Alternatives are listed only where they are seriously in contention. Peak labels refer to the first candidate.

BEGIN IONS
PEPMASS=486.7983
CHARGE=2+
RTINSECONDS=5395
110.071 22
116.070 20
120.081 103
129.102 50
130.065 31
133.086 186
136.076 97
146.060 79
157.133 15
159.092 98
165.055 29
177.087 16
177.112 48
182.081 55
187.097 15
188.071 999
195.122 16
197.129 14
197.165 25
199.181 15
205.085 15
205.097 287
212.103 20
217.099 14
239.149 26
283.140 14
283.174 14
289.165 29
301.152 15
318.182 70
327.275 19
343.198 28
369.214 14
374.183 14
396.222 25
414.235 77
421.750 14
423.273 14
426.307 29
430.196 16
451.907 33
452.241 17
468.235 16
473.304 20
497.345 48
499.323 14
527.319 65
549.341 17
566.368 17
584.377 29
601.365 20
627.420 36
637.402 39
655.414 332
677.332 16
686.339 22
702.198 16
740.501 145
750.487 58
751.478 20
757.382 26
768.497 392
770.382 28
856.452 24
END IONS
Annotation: y1+ +W at 205.097 | y2+ +L at 318.182 | b4+ at 426.307 | b5+ +A at 497.345 | b6+ +S at 584.377 | b7+ +A at 655.414 | b8+ +L at 768.497 | b6-H2O+ at 566.368 | b7-H2O+ at 637.402 | b8-H2O+ at 750.487 | b8-NH3+ at 751.478 | a3+ at 327.275 | a7+ at 627.420 | a8+ at 740.501 | AASA internal at 301.152 | LAAS internal at 343.198 | Imm-W at 159.092
Matches:
* KILAASALW: 99%
Chemical formula: C47H77N11O11 | Monoisotopic mass: 971.5804 Da | From protein: Triggering receptor expressed on myeloid cells 2 (TREM2, Q9NZC2) | Residues: 186-194 | Order taken from the database: K1-A4

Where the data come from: Source organism: Homo sapiens. Recorded for this sample: material: primary tumor tissue (colon); clinical group: colorectal adenocarcinoma; extract: HLA class I peptides (W6/32 immunoprecipitation). Digestion: none; peptides measured without protease treatment. The data come from Orbitrap Ascend.